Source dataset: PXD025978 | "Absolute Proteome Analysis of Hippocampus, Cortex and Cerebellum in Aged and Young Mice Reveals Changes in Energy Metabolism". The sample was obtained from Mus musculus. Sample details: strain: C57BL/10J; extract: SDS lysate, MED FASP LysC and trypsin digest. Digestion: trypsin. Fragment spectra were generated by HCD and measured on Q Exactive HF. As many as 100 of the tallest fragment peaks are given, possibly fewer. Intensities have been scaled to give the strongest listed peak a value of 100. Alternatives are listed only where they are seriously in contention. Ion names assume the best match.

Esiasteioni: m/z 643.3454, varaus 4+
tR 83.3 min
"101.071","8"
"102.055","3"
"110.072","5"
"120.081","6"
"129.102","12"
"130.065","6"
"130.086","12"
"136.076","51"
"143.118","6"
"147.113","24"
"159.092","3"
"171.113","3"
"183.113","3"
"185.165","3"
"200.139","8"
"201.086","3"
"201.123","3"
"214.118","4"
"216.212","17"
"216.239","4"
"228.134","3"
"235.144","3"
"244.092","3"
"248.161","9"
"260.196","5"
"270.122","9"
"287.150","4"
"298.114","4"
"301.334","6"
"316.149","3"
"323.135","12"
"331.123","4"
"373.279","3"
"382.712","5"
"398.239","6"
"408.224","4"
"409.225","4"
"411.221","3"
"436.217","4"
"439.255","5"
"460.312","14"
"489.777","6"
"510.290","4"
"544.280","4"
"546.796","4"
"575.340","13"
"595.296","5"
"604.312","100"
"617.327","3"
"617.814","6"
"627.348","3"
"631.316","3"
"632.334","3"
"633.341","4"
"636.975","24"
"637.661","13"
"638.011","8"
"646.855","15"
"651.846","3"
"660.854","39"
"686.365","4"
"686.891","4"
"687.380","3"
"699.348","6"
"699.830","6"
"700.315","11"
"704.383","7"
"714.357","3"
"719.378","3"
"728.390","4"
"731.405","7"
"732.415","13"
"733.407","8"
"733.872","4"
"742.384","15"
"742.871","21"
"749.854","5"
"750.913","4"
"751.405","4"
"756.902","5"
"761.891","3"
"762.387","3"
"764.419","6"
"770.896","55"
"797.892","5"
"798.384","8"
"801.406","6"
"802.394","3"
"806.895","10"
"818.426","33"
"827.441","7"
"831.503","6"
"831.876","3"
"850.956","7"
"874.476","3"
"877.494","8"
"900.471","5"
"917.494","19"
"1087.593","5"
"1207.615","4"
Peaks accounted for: 604.31 b12(2+); 770.90 b15(2+); 136.08 imm Y; 660.85 b13(2+); 818.43 y7; 147.11 y1; 917.49 y8; 742.38 b14(2+); 460.31 y4; 575.34 y5; 130.09 y1-NH3; 129.10 y1-H2O; 877.49 b8; 200.14 a2; 704.38 y6; 827.44 b16(2+); 764.42 b7; 801.41 y7-NH3; 489.78 b9(2+); 143.12 internal-GI-CO; 382.71 b7(2+); 900.47 y8-NH3; 439.26 b8(2+); 1087.59 y10; 110.07 imm H; 260.20 y2; 546.80 b11(2+); 1207.62 b12; 331.12 internal-TGGD; 686.37 y6-H2O; 733.87 b14-NH3(2+); 214.12 internal-VN; 762.39 b15-NH3(2+); 201.12 internal-SL; 228.13 b2; 316.15 internal-N(+0.98)SL; 373.28 y3; 183.11 internal-SL-H2O; 102.06 imm E; 171.11 internal-GI; 244.09 internal-NE; 651.85 b13-H2O(2+); 617.33 y11-NH3(2+); 761.89 b15-H2O(2+)
Top hit: NLRVGSHITGGDIYGIVNEN(+0.98)SLIK
ID confidence: confident, 99%
Mods: deamidation on N20 | Molecular formula: C112H184N32O37 | Error: +1.0 ppm | Matched intensity: 59% | Backbone bonds with an ion: 17 of 23 | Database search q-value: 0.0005 | Source protein: V-type proton ATPase catalytic subunit A (Atp6v1a, P50516) | Location: 140-163 | Protein's organism: Mus musculus | Precursor neutral mass: 2569.352 Da